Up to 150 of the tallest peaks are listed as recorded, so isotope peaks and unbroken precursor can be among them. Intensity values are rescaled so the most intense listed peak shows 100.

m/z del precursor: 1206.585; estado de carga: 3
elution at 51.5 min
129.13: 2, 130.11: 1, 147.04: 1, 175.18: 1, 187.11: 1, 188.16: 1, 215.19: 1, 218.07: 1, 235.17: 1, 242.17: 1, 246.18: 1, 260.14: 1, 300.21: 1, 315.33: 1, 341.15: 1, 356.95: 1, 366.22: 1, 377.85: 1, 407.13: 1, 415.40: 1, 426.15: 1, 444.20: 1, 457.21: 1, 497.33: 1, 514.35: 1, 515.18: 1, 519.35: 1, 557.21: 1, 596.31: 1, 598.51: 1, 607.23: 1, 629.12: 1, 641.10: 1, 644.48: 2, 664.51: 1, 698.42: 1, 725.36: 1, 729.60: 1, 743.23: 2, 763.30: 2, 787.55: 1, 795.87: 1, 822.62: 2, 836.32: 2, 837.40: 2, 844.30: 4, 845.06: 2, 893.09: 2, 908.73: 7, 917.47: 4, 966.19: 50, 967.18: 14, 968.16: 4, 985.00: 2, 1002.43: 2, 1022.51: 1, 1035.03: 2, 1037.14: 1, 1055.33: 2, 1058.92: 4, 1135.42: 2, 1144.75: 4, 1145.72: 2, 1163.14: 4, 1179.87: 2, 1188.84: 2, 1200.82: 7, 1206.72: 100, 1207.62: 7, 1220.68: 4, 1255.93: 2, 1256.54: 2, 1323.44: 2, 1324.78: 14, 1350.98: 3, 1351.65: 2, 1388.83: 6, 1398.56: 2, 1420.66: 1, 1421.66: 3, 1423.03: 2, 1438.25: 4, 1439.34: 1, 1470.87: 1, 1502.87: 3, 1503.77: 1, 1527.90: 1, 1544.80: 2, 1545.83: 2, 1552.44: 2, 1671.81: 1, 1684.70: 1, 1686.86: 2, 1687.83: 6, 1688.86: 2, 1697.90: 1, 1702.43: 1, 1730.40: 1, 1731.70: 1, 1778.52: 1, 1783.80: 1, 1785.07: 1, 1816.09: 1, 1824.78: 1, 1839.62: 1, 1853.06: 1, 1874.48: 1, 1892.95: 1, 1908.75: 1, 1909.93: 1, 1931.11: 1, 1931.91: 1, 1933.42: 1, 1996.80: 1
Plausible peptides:
- TLNDAVEVKHADNTLTFGPRDGYADGWAQAGTAR 90%
Modified residues: none
Elemental formula: C156H237N47O53
Monoisotopic mass: 3616.7295 Da
Intensity explained: 19%
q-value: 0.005
Precursor neutral mass: 3616.733 Da
Fragment annotation:
175.18: y1
187.11: a2
743.23: b7
917.47: y9
1002.43: y28 3+
1058.92: y30 3+
1135.42: y32 3+
1163.14: y22 2+
1200.82: prec-H2O 3+
1220.68: y23 2+
1323.44: y13
1324.78: y25 2+
1388.83: y26 2+
1420.66: y14-H2O
1421.66: y14-NH3
1438.25: y27 2+
1502.87: y28 2+
1552.44: y29 2+
1686.86: b32 2+

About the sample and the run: Digestion protease: trypsin. The measurements used Orbitrap Fusion as the mass spectrometer and HCD for fragmentation. The fragment scans are low resolution (about ±0.5 m/z).